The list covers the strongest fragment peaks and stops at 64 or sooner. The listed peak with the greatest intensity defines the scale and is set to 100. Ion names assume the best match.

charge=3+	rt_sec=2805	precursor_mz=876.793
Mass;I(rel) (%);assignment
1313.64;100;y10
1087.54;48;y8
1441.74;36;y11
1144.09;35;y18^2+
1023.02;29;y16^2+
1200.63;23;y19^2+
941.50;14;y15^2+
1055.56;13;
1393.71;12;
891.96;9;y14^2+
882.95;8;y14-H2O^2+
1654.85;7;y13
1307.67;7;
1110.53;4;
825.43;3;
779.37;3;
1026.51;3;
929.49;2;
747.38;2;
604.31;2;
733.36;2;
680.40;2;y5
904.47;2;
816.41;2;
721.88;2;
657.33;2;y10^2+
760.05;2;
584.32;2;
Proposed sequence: DILLEYVQNVKPEFMEMFVKR (prob. 99%)
Bonds covered: 10 of 20; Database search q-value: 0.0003; Measured neutral mass: 2627.357 Da; Order not fixed by the main ion series: D1-I2, L4-E5, N9-V10, P12-E13, F14-E16, M17-R21

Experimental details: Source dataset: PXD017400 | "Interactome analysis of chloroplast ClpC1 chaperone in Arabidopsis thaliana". The sample was taken from Arabidopsis thaliana. Cleavage enzyme: trypsin. Acquisition instrument: Q Exactive.